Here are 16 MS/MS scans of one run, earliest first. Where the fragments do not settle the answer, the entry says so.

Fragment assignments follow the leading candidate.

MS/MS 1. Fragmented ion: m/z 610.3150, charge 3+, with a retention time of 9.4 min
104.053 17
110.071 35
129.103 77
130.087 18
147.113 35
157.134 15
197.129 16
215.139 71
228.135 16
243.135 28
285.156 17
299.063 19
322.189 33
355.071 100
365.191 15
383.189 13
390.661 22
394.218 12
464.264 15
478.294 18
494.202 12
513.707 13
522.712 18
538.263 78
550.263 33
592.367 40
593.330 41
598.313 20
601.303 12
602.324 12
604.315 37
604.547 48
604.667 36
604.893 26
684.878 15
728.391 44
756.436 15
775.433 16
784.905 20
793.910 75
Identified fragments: 147.113 = y1 +K, 756.436 = y7, 684.878 = y12^2, 728.391 = y13^2 +S, 793.910 = y14^2 +M, 243.135 = b2 +EI, 129.103 = y1-18, 130.087 = y1-17, 784.905 = y14-18^2, 215.139 = a2, 604.315 = p-18^3, 104.053 = M immonium, 110.071 = H immonium
Hits:
1. EIMSFKEAHTAHATKK (prob. 0.80)

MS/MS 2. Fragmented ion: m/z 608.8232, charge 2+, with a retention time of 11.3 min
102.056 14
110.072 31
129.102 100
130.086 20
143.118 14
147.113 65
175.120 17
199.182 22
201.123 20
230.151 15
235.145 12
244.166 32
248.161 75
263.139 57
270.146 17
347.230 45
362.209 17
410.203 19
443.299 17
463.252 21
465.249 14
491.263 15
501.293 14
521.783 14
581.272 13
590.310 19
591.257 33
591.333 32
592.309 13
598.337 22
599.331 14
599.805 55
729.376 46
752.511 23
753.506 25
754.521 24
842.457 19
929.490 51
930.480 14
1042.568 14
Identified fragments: 147.113 = y1 +K, 598.337 = y5, 729.376 = y6 +M, 842.457 = y7 +L, 929.490 = y8 +S, 465.249 = y8^2, 1042.568 = y9 +L, 521.783 = y9^2, 129.102 = y1-18, 130.086 = y1-17, 270.146 = b3-18, 102.056 = E immonium, 110.072 = H immonium
Hits:
1. SSLSLMGEHKK (prob. 0.98)
Mods: none; Stretches of unproven order: G7-K10

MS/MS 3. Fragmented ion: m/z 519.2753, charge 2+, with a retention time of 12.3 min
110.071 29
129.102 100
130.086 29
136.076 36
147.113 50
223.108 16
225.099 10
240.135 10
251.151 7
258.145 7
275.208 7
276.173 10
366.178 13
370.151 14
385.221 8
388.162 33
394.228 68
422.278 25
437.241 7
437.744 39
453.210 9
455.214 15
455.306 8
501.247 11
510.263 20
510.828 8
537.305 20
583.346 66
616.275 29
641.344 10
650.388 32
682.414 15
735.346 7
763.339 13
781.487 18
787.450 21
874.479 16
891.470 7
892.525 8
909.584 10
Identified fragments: no assignments
Hits: none found

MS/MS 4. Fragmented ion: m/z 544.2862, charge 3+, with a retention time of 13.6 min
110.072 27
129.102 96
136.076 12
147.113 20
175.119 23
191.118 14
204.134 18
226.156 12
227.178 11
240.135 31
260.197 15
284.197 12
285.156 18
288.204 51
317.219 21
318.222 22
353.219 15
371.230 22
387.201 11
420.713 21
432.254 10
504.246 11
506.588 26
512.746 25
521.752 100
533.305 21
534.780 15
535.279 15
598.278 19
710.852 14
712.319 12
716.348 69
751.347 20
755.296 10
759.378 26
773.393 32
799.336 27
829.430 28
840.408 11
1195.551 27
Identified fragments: 147.113 = y1 +K, 712.319 = y6, 1195.551 = y11, 598.278 = y11^2, 710.852 = y13^2 +PK, 759.378 = y14^2 +P, 506.588 = y14^3, 129.102 = y1-18, 136.076 = Y immonium
Hits:
1. IPPKPGTEVYDASEK (prob. 0.90)
Mods: none; Stretches of unproven order: P3-K4, P5-V9, Y10-E14

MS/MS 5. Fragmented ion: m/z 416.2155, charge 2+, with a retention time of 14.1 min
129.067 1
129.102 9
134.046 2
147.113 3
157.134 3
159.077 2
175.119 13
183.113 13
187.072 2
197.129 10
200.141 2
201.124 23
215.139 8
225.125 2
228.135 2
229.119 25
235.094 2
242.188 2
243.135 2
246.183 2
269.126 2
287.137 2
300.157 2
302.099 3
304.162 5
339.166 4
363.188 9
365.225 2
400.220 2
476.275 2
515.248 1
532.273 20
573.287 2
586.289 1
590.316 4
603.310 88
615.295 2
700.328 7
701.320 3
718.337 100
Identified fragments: 175.119 = y1 +R, 304.162 = y2 +E, 532.273 = y4 +DL, 603.310 = y5 +A, 718.337 = y6 +D, 229.119 = b2 +LD, 300.157 = b3 +A, 287.137 = y2-17, 400.220 = y3-17, 515.248 = y4-17, 586.289 = y5-17, 700.328 = y6-18, 201.124 = a2, 159.077 = internal DA-28, 187.072 = internal DA, 215.139 = internal LE-28, 225.125 = internal LE-18, 243.135 = internal LE, 302.099 = internal DAD
Hits:
1. LDADLER (prob. 0.90)
Mods: none; Stretches of unproven order: D4-L5

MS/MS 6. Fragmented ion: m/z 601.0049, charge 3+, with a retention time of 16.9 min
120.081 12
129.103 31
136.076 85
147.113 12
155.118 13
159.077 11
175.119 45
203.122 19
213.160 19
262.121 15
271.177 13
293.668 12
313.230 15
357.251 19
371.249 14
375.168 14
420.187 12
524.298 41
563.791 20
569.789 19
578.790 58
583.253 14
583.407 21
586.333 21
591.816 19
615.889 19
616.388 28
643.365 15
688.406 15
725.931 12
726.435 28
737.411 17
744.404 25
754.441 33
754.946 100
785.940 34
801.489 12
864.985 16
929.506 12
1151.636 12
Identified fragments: 175.119 = y1 +R, 586.333 = y5, 293.668 = y5^2, 744.404 = y7 +SA, 688.406 = b6, 801.489 = b7 +I, 136.076 = Y immonium
Hits:
1. KPVISYIAGQSAPEGKR (prob. 0.85)
Mods: none; Stretches of unproven order: K1-Y6, A8-Q10, S11-A12, P13-K16

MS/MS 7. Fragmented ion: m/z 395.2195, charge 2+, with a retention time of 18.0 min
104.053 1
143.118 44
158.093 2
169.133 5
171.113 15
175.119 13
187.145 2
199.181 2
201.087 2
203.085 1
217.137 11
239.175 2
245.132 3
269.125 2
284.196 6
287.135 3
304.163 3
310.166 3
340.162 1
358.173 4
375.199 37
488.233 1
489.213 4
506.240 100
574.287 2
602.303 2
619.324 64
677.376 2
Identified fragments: 175.119 = y1 +R, 304.163 = y2 +E, 375.199 = y3 +A, 506.240 = y4 +M, 619.324 = y5 +I, 310.166 = y5^2, 171.113 = b2 +GL, 284.196 = b3 +I, 158.093 = y1-17, 287.135 = y2-17, 358.173 = y3-17, 488.233 = y4-18, 489.213 = y4-17, 602.303 = y5-17, 143.118 = a2, 201.087 = internal AE, 203.085 = internal MA, 217.137 = internal IM-28, 245.132 = internal IM, 104.053 = M immonium
Hits:
1. GLIMAER (prob. 0.95)
Mods: none; Stretches of unproven order: G1-L2

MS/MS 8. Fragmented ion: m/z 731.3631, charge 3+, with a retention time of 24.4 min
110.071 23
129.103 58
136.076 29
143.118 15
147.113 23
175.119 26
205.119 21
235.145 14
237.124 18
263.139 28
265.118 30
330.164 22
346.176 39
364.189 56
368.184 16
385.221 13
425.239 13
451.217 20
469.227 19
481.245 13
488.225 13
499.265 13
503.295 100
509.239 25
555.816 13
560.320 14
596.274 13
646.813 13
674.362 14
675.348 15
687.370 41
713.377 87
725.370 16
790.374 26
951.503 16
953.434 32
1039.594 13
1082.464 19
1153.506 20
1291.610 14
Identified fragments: no assignments
Hits: no reliable match

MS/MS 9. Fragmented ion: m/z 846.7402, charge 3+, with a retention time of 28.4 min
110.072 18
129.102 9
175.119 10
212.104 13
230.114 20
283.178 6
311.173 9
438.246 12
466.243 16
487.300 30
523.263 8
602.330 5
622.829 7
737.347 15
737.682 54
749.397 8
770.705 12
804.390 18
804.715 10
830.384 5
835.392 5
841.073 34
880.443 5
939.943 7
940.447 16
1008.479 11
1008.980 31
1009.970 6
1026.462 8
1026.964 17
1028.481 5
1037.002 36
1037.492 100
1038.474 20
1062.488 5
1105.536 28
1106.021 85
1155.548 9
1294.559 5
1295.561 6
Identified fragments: no assignments
Hits: no reliable match

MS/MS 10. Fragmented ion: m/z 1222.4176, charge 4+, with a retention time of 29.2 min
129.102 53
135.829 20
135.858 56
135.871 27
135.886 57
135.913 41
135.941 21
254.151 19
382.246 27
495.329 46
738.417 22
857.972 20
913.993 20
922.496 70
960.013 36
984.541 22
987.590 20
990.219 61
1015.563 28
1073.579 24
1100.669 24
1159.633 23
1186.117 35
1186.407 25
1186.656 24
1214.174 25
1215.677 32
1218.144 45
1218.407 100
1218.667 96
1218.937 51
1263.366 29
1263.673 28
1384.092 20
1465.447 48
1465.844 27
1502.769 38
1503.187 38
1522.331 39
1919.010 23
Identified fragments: no assignments
Hits: no peptide assigned

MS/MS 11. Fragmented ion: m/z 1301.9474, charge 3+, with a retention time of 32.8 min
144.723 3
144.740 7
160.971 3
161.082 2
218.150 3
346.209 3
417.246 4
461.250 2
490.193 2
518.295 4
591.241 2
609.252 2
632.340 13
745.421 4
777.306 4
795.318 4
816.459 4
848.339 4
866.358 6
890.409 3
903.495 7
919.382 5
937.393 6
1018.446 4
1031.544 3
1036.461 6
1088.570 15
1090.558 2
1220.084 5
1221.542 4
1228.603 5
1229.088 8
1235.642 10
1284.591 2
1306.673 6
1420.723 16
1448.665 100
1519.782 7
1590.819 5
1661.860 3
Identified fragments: no assignments
Hits: unidentified

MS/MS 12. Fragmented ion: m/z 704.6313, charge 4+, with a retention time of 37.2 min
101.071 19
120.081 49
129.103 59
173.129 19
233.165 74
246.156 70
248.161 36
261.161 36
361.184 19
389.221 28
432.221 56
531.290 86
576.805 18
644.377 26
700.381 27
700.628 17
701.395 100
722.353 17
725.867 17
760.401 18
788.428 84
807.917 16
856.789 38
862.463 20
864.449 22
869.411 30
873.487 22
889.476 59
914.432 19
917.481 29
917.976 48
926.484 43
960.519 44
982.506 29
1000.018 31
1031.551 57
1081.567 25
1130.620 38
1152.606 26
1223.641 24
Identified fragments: no assignments
Hits: no confident match
Seems to contain ions of: IFQIDDHIVAATSGLVADAR/3 at m/z 704.71, with 246.156 = y2, 261.161 = b2, 361.184 = y3, 389.221 = b3, 432.221 = y4, 531.290 = y5, 644.377 = y6, 701.395 = y7, 788.428 = y8, 869.411 = b7, 889.476 = y9, 982.506 = b8, 1031.551 = y11, 1081.567 = b9, 1130.620 = y12, 1152.606 = b10, 1223.641 = b11

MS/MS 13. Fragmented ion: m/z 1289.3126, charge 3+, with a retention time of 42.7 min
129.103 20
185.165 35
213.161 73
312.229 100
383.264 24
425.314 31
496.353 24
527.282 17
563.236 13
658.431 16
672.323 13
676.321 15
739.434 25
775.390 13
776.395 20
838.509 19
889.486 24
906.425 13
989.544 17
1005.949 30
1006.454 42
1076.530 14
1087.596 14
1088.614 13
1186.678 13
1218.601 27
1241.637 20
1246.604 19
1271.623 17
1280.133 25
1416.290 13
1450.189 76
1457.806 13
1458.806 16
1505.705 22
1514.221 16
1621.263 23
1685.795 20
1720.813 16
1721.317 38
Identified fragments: no assignments
Hits: unidentified

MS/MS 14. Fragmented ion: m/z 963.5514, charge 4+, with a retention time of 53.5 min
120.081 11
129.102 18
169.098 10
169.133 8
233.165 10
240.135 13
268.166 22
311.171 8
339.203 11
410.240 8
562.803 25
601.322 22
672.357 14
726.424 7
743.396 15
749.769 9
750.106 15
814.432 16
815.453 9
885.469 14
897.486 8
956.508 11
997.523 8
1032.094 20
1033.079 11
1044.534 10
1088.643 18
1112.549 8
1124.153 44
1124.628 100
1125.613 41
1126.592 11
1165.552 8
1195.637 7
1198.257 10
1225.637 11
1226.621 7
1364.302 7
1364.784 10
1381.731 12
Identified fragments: no assignments
Hits: no confident match

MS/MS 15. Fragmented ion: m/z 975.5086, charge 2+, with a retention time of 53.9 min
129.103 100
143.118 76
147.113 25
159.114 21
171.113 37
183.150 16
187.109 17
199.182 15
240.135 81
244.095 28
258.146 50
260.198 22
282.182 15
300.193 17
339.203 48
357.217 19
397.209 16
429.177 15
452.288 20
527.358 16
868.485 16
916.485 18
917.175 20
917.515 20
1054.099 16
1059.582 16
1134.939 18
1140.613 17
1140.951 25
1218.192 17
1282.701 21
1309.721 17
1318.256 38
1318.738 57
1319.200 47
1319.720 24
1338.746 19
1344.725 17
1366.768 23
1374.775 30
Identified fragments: no assignments
Hits: no reliable match

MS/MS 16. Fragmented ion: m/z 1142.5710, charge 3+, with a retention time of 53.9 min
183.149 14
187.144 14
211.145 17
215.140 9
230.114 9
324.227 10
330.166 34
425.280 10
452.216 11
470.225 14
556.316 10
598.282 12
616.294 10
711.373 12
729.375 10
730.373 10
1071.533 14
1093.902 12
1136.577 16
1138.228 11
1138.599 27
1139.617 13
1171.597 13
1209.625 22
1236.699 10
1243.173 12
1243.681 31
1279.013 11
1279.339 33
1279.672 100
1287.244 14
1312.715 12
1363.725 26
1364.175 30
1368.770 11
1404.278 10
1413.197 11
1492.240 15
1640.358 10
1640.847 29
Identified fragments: no assignments
Hits: not identified

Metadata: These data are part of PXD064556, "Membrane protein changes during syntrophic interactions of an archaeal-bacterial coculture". The study covers Nitratidesulfovibrio vulgaris str. Hildenborough and Methanococcus maripaludis S2. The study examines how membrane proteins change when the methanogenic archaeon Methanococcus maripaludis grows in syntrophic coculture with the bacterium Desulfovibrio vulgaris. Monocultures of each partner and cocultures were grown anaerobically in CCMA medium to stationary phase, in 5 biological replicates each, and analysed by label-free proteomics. Experimental condition: treatment: monoculture; material: whole cells; medium: CCMA medium, anaerobic, 37 °C; time: stationary phase. Digestion protease: trypsin. Acquired on Orbitrap Exploris 480 with HCD.